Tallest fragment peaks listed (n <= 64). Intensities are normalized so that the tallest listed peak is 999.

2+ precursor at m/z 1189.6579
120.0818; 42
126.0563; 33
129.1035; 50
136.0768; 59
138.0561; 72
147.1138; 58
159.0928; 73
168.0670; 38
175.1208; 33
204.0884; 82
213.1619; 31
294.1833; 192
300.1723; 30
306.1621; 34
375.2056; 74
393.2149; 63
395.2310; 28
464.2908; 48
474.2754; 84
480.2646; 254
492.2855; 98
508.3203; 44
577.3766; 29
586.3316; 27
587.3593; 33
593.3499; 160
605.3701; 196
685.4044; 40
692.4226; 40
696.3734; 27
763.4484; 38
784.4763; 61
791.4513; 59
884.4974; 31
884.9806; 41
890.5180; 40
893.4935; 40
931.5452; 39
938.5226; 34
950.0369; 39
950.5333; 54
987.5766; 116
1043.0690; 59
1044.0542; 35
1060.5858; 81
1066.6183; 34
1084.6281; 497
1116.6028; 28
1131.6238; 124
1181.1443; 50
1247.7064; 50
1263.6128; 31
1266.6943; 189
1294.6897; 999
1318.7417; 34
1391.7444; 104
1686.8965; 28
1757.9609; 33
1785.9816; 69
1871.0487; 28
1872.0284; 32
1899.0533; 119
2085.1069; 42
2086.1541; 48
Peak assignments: 147.1138 y1 | 294.1833 y2 | 480.2646 y3 | 593.3499 y4 | 692.4226 y5 | 890.5180 y7 | 987.5766 y8 | 1084.6281 y9 | 1247.7064 y10 | 1318.7417 y11 | 586.3316 b5 | 685.4044 b6 | 784.4763 b7 | 931.5452 b8 | 1060.5858 b9 | 1131.6238 b10 | 1294.6897 b11 | 1391.7444 b12 | 696.3734 b12^2 | 1686.8965 b15 | 1785.9816 b16 | 893.4935 b16^2 | 1899.0533 b17 | 950.0369 b17^2 | 1043.0690 b18^2 | 1116.6028 b19^2 | 129.1035 y1-H2O | 1066.6183 y9-H2O | 884.9806 b16-NH3^2 | 1266.6943 a11 | 1871.0487 a17 | 1181.1443 prec-NH3^2 | 213.1619 int(VL) | 300.1723 int(LW) | 393.2149 int(PPPT) | 395.2310 int(PPTV) | 474.2754 int(QVVF) | 492.2855 int(PPPTV) | 508.3203 int(PPTVL) | 605.3701 int(PPPTVL) | 120.0818 imm(F) | 136.0768 imm(Y) | 159.0928 imm(W) | 950.5333 b17^2 isotope
Best match: SRTLQVVFEAYPPPTVLWFK (near certain, 99%)
Mods: none | Calculated mass: 2377.2834 Da | Bond coverage: 14 of 19 | Protein match: Platelet-derived growth factor receptor beta (PDGFRB, P09619) | Position in protein: 333-352 | Organism: Homo sapiens | Order taken from the database: S1-Q5, P14-T15

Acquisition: The sample originates from Homo sapiens. enzyme=trypsin. The spectra were recorded with HCD fragmentation.